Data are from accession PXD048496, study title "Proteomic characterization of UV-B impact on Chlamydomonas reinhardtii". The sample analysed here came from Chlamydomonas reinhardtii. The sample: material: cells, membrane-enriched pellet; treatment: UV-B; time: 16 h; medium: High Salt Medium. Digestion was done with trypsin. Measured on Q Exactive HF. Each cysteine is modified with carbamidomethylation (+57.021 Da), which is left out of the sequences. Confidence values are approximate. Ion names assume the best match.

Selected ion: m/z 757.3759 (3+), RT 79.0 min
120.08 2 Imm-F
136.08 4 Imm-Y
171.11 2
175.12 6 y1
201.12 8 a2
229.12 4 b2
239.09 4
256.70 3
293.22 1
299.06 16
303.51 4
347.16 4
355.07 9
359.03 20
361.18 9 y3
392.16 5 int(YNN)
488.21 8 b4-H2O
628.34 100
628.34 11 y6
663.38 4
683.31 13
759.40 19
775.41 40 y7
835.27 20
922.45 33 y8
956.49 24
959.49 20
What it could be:
1) DLYNNIVLSGGTTM[Oxidation]FPGIADR (prob. 90%)
Modified residues: oxidation on M14 | Explained intensity: 33% | Bond coverage: 6 of 20 | From protein: Actin (P53498) | Measured neutral mass: 2269.106 Da | Order not fixed by the main ion series: D1-L2, Y3-T13, P16-I18, A19-D20